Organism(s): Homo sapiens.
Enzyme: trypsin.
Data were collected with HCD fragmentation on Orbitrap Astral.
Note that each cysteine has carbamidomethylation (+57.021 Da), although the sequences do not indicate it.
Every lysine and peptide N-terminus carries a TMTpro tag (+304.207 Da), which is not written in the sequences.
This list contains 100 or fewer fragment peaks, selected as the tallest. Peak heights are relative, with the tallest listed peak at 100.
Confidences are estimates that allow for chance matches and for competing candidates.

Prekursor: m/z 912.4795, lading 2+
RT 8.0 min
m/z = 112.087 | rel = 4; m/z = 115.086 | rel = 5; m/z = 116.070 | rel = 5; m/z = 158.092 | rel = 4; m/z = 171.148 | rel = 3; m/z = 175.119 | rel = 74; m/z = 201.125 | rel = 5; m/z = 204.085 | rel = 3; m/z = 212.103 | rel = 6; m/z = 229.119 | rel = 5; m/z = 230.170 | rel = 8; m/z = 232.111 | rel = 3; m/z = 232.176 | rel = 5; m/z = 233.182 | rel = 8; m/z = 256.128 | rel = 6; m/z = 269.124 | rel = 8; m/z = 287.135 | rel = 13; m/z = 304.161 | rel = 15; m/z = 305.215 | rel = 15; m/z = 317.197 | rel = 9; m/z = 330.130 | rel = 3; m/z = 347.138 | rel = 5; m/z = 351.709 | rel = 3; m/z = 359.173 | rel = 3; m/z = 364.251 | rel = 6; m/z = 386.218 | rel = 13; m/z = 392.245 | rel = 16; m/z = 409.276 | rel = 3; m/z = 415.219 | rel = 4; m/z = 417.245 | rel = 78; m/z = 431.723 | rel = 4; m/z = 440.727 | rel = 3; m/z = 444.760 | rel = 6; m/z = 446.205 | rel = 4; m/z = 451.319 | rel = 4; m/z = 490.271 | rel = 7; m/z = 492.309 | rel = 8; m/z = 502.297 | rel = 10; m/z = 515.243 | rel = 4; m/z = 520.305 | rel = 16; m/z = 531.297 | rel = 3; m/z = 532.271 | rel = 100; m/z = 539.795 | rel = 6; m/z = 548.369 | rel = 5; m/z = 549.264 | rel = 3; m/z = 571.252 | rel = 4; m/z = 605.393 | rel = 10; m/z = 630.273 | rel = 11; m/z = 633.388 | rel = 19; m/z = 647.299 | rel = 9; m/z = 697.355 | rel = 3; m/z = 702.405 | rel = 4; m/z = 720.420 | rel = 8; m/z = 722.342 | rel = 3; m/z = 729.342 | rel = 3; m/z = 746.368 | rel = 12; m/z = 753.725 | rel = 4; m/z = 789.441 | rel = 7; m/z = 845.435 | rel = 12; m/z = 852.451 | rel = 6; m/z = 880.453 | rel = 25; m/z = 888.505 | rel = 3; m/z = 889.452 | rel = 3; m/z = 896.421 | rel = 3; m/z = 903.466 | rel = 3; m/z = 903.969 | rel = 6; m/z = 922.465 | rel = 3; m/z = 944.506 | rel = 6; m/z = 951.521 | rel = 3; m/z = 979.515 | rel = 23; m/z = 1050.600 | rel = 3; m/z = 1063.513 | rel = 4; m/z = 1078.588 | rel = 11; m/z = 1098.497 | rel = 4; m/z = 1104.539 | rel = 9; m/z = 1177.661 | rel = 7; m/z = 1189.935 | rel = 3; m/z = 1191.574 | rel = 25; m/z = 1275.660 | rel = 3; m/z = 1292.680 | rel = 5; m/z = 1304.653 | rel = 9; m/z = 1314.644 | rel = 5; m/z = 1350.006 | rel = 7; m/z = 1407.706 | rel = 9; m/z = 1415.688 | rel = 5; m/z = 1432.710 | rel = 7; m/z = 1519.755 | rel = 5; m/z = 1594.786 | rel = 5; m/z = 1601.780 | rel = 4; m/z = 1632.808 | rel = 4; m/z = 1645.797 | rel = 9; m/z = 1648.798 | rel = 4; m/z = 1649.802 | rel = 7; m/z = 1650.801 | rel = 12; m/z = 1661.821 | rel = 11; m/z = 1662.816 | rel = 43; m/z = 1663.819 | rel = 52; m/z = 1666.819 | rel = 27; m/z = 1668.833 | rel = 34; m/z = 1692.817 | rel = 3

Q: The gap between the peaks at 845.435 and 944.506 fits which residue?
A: The residue matching the gap of 99.071 is valine (V), residue mass 99.068.

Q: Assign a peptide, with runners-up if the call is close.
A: SQLSCVVVDDIER
Estimated confidence: very strong

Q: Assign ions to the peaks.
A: y(1) 175.119, y(2) 304.161, y(3) 417.245, y(4) 532.271, y(5) 647.299, y(6) 746.368, y(7) 845.435, y(8) 944.506, y(9) 1104.539, y(10) 1191.574, y(11) 1304.653, y(12) 1432.710, b(1) 392.245, b(2) 520.305, b(3) 633.388, b(4) 720.420, b(5) 880.453, b(6) 979.515, b(7) 1078.588, b(8) 1177.661, b(9) 1292.680, b(10) 1407.706, y(1)-NH3 158.092, y(2)-NH3 287.135, y(4)-NH3 515.243, y(5)-NH3 630.273, y(6)-NH3 729.342, y(12)-NH3 1415.688, b(2)-H2O 502.297, b(4)-H2O 702.405, b(9)-NH3 1275.660, b(12)-NH3 1632.808, a(1) 364.251, a(2) 492.309, a(3) 605.393, a(5) 852.451, a(6) 951.521, prec-H2O++ 903.466, prec-NH3++ 903.969, int LS 201.125, int DI 229.119, int VDD 330.130, int SCV 347.138, int CVV 359.173, int SCVV 446.205, R-NH3 immonium 112.087, whole tag 305.215

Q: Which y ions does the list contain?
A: y1, y2, y3, y4, y5, y6, y7, y8, y9, y10, y11 and y12.